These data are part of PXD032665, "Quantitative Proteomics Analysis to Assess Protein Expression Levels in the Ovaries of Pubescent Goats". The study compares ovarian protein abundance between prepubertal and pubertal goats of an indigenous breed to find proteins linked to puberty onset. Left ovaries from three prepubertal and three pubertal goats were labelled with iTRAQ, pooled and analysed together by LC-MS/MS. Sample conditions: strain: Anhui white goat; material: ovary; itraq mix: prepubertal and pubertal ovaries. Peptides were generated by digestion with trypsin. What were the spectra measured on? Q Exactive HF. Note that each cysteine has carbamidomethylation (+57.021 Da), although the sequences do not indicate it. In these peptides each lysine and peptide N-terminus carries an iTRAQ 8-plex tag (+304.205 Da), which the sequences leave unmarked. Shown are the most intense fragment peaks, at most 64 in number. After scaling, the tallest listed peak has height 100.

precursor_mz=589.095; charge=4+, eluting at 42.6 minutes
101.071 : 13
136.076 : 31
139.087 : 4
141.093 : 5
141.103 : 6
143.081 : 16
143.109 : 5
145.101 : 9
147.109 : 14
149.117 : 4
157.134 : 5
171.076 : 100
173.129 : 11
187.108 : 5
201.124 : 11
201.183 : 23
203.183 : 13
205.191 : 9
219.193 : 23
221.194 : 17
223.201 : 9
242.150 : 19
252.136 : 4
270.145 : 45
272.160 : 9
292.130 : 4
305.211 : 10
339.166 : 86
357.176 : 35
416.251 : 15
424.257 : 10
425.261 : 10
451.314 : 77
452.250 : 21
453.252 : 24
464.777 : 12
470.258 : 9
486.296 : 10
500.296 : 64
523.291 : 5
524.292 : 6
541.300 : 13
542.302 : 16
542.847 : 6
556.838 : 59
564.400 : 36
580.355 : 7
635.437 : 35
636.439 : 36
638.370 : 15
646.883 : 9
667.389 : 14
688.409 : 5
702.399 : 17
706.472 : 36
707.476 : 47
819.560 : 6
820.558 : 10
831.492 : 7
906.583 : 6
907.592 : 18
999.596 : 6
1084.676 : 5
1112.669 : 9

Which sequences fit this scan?
RLEQPALYQVALSEK, 99%

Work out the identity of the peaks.
101.071: imm Q
136.076: imm Y
272.160: internal ALS
305.211: whole tag
416.251: b4++
451.314: y1
464.777: b5++
500.296: b6++
556.838: b7++
580.355: y2
638.370: b8++
667.389: y3
702.399: b9++
831.492: b4
1084.676: a7
1112.669: b7